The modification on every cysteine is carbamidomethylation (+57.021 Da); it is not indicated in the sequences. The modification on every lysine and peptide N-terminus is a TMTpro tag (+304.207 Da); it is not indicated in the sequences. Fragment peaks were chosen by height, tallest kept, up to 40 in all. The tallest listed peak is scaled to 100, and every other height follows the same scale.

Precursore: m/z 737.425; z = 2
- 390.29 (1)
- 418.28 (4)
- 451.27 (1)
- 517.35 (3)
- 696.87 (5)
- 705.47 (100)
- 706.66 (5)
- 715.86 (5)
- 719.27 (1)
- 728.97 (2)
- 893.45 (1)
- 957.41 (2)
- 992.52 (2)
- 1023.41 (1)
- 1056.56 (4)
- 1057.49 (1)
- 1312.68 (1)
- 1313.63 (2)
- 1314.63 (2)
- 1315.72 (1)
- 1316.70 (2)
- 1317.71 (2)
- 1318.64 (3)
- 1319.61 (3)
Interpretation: IVM[Oxidation]NMNK [moderate] or IVMNM[Oxidation]NK [very low]
The fragments leave the site open.
Protein: Very-long-chain 3-oxoacyl-CoA reductase (HSD17B12, Q53GQ0)
Position in protein: 293-299
Organism: Homo sapiens
Observed mass: 1472.835 Da
Assigned peaks for the first candidate: a1 (390.29), b1 (418.28), y1 (451.27), b2 (517.35), y5 (957.41), y6 (1056.56), y6+i (1057.49)

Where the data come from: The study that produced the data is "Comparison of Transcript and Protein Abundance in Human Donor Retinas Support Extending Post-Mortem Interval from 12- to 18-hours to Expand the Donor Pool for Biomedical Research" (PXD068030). Sampled organism(s): Homo sapiens. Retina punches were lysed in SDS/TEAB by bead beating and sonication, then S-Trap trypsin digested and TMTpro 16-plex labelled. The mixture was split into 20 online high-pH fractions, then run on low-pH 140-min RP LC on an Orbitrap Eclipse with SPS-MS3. Sample conditions: material: retina (macular punch inferior to fovea); mixed in multiplex: post-mortem interval 12 h and 18 h, 7 donors; fraction: high pH fraction 35% acetonitrile. enzyme=trypsin. Spectra were acquired by CID fragmentation; the instrument was Orbitrap Eclipse. The fragment scans are low resolution (about ±0.5 m/z).